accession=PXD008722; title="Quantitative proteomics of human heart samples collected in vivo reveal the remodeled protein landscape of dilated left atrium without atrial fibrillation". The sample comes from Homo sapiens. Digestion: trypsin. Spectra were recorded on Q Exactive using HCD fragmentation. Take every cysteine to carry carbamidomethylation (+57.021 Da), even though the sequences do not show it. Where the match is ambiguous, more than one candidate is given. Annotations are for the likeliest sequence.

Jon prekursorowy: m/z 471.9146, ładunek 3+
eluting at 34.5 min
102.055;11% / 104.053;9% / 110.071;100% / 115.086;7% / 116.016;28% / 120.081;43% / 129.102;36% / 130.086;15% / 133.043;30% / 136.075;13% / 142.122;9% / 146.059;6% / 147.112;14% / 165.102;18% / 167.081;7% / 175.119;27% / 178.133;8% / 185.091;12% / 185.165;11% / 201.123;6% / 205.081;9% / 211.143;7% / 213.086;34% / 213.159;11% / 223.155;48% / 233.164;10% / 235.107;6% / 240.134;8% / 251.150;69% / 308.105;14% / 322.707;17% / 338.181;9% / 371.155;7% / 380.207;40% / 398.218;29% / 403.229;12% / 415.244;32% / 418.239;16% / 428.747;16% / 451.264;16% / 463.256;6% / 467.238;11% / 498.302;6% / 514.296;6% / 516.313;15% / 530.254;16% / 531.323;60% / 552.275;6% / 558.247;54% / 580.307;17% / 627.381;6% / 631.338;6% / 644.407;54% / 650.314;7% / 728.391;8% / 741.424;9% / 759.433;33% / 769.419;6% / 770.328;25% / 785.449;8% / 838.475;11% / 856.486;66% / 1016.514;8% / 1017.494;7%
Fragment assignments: 147.11 is y1 +K | 418.24 is y3 +RD | 531.32 is y4 +L | 644.41 is y5 +L | 322.71 is y5++ | 759.43 is y6 +D | 856.49 is y7 +P | 428.75 is y7++ | 1016.51 is y8 +C | 251.15 is b2 +HL | 398.22 is b3 +F | 558.25 is b4 +C | 770.33 is b6 +PD | 129.10 is y1-H2O | 130.09 is y1-NH3 | 514.30 is y4-NH3 | 627.38 is y5-NH3 | 741.42 is y6-H2O | 838.48 is y7-H2O | 380.21 is b3-H2O | 223.16 is a2 | 530.25 is a4 | 185.09 is internal-PD-CO | 213.09 is internal-PD | 308.11 is internal-FC | 498.30 is internal-DLLR | 110.07 is immonium H | 120.08 is immonium F | 133.04 is immonium C(cam)
Best candidate: HLFCPDLLRDK
Posterior probability: 0.99
Explained intensity: 70%
Cleavages seen: 8 of 10
Organism: Homo sapiens
Observed mass: 1412.722 Da
Residues the ladder does not order: H1-L2, R9-D10